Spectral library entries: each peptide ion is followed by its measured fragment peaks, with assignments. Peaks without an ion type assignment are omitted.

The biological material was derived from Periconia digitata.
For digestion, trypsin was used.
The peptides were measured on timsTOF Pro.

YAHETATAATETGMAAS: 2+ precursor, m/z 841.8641
372.1640|36 b3
379.1600|53 y4
436.1770|31 y5
501.2040|56 b4
537.2280|132 y6
564.7440|41 b11-18^2
602.2600|82 b5
624.2700|156 b12^2
673.2890|71 b6
774.3230|57 b7
780.3480|44 b16-18^2
827.3600|56 b8-18
838.3670|61 y9
845.3680|71 b8
916.4110|271 b9
999.4380|62 b10-18
1010.4560|45 y11
1017.4630|145 b10
1146.4980|65 b11
1247.5510|103 b12
1286.5400|718 b13-18
1304.5620|241 b13
1417.5861|247 b14-18
1435.5920|669 b14
1488.6379|574 b15-18
1506.6500|999 b15
1577.6720|765 b16
1682.7240|969 p
Chance of being right: 99%

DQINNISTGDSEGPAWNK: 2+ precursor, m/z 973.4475
471.2110|19 b4
585.2580|22 b5
615.3180|24 y5
670.3450|20 a6
672.3420|59 y6
681.3160|47 y13^2
698.3410|173 b6
785.3720|37 b7
801.3820|10 y7
851.9010|14 y16^2
868.4000|16 b8-18
886.4220|15 b8
964.9350|63 p-17^2
1060.4650|35 y10
1161.5060|21 y11
1248.5320|144 y12
1361.6150|23 y13
1945.8810|999 p
Chance of being right: 99%

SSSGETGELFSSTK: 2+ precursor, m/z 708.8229
301.1070|59 b4-18
335.1870|30 y3
422.2170|63 y4
430.1590|41 b5-18
448.1630|100 b5
531.1980|40 b6-18
549.2090|41 b6
569.2870|219 y5
656.2900|41 y13-18^2
682.3710|203 y6
717.2700|41 b8-18
735.2690|89 b8
811.4150|116 y7
830.3530|13 b9-18
848.3510|44 b9
850.4270|29 y8-18
868.4360|543 y8
969.4830|511 y9
977.4060|48 b10-18
995.4250|54 b10
1098.5291|112 y10
1155.5500|140 y11
1224.5520|275 y12-18
1242.5811|381 y12
1416.6360|999 p
Chance of being right: 99%